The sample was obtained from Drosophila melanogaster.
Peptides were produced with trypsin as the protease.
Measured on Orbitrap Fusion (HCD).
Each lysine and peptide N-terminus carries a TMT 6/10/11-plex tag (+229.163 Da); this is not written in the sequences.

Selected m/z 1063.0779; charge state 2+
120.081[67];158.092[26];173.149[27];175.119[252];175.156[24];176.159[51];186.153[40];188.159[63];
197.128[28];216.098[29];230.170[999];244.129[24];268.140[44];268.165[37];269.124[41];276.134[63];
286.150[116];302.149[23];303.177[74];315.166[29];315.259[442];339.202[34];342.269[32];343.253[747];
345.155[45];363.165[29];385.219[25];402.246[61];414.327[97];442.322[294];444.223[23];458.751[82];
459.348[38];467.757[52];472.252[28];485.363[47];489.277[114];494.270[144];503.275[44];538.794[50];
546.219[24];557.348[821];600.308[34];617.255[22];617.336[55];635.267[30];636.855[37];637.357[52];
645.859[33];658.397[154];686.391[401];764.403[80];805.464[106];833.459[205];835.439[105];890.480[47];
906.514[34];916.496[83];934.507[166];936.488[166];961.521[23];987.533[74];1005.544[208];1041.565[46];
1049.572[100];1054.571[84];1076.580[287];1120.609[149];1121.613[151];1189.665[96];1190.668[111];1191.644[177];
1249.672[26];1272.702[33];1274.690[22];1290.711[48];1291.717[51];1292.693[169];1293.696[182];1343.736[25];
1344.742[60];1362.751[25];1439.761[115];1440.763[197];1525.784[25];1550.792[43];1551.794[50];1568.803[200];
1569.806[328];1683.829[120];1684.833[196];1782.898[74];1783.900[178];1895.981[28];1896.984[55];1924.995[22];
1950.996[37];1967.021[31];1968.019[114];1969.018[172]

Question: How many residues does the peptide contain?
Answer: 17 residues long.

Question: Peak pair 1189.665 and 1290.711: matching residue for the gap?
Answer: Observed difference: 101.046. Matching residue: threonine (T). Residue mass: 101.048.

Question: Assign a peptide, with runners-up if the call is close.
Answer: LVDEFTAALTAFQSVQR, probability 99%

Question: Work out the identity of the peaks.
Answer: cleaved tag at 230.170, b3 at 557.348, b1 at 343.253, a1 at 315.259, b4 at 686.391, y14 13C at 1569.806, b2 at 442.322, b8 at 1076.580, y1 at 175.119, b7 at 1005.544, b5 at 833.459, y14 at 1568.803, y13 13C at 1440.763, y15 13C at 1684.833, y12 13C at 1293.696, y11 at 1191.644, y12 at 1292.693, y8 at 936.488, b6 at 934.507, a4 at 658.397, y10 13C at 1121.613, y10 at 1120.609, y15 at 1683.829, y2-NH3 at 286.150, y13 at 1439.761, y4 at 489.277, b9 13C at 1190.668, a5 at 805.464, y7 at 835.439, y9 at 1049.572, a2 at 414.327, b9 at 1189.665, p-NH3^2+ at 1054.571, b6-H2O at 916.496, y6 at 764.403, y16 at 1782.898, b7-H2O at 987.533, y2 at 303.177, Imm-F at 120.081, int FQ at 276.134, y3 at 402.246, y5 at 617.336, b10 13C at 1291.717, y14-H2O 13C at 1551.794, b10 at 1290.711, int FQS-H2O at 345.155, y14-H2O at 1550.792, y5-NH3 at 600.308, a6 at 906.514, b10-H2O at 1272.702, int QSV at 315.166, int QS at 216.098, int FQS at 363.165, y4-NH3 at 472.252, y1-NH3 at 158.092, y3-NH3 at 385.219, b11-H2O at 1343.736, int TAA at 244.129, y12-H2O at 1274.690

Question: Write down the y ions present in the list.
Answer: y1, y2, y3, y4, y5, y6, y7, y8, y9, y10, y11, y12, y13, y14, y15 and y16.

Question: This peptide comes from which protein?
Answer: LD23667p (Syx7, Q7K0X9), residues 100 to 116.